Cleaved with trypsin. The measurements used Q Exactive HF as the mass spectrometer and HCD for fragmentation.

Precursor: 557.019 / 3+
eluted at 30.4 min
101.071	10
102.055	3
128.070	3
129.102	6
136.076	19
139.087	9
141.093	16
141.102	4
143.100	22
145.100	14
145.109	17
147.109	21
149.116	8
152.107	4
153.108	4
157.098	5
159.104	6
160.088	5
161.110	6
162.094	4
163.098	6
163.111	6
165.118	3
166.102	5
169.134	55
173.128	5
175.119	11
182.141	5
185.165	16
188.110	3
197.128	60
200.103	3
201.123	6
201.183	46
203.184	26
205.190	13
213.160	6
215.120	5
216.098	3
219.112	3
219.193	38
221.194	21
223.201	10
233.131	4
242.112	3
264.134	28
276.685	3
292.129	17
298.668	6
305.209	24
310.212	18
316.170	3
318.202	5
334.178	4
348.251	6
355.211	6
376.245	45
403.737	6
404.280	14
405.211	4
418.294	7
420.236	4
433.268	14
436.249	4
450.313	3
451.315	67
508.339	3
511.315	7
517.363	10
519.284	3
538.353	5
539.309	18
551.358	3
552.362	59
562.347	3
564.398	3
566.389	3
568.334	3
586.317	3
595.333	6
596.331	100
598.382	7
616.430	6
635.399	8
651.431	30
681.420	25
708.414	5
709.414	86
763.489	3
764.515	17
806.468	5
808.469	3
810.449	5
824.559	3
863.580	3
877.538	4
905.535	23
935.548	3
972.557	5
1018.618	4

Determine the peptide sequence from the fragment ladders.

Charge 3+ and m/z 557.019 put the neutral mass of the precursor at 1668.035 Da.

With water plus a proton (19.018) as the starting point, the y ladder from the C-terminus reads:
y1 451.315: +432.297 = K(+304.21)
y2 552.362: +101.047 = T
y3 651.431: +99.069 = V
y4 764.515: +113.084 = L/I
y5 863.580: +99.065 = V
Spacing between the final y ion and MH+: 805.46 = a gap, not read here

The b ladder begins at 1.007 (a proton) and is read from the N-terminus:
b1 376.245: +375.238 = A with the terminal +304.21
b2 539.309: +163.064 = Y
b3 596.331: +57.022 = G
b4 709.414: +113.083 = L/I
b5 806.468: +97.054 = P
b6 905.535: +99.067 = V
b7 1018.618: +113.083 = L/I
Last b ion to whole peptide (MH+, less water): 632.41 = a gap, not read here

The peptide that matches is [+304.2054]-AYGIPVIVTK[+304.2054], with a calculated mass of 1668.044 Da. Caveat: nothing in these steps tells L from I.

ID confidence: 99%
Annotated peaks: 136.076 is Imm-Y, 276.685 is y2^2+, 305.209 is intact tag, 310.212 is int IPV, 348.251 is a1, 376.245 is b1, 451.315 is y1, 511.315 is a2, 539.309 is b2, 552.362 is y2, 568.334 is a3, 596.331 is b3, 651.431 is y3, 681.420 is a4, 709.414 is b4, 764.515 is y4, 806.468 is b5, 863.580 is y5, 877.538 is a6, 905.535 is b6, 1018.618 is b7